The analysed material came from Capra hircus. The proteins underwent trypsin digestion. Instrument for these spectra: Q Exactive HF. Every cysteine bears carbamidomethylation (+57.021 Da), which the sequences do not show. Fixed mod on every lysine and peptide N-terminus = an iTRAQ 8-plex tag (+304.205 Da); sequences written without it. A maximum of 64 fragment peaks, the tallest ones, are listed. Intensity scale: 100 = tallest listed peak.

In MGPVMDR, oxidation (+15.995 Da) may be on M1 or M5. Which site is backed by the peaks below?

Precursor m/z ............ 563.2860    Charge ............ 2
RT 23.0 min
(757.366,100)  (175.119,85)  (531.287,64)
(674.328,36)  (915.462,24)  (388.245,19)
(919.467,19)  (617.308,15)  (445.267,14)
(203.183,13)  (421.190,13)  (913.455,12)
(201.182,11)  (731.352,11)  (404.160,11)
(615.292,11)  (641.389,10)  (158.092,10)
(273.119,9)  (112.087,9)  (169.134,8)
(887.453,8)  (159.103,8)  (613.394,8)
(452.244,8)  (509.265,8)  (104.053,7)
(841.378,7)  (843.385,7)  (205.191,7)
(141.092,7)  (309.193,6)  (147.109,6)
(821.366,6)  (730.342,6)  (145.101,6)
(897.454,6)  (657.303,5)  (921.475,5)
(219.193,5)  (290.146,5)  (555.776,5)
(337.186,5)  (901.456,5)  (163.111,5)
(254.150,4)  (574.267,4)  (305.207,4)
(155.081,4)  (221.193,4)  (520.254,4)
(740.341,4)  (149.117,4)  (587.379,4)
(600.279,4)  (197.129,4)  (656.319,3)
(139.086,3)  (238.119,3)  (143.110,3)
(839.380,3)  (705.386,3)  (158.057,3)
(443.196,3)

On the basis of y3 at 421.190, y5 at 617.308 and y6 at 674.328, the site that fits is M1, not M5. The location is M1: M[Oxidation]GPVMDR.

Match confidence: near certain, 99%
Explained peaks: 104.053 = M immonium, 112.087 = R-17 immonium, 158.092 = y1-17, 175.119 = y1, 254.150 = internal GPV, 273.119 = y2-17, 290.146 = y2, 404.160 = y3-17, 421.190 = y3, 443.196 = internal PVMD, 452.244 = b1, 509.265 = b2, 520.254 = y4, 531.287 = parent-64^2, 600.279 = y5-17, 617.308 = y5, 641.389 = b4-64, 656.319 = y6-18, 657.303 = y6-17, 674.328 = y6, 705.386 = b4, 887.453 = b6-64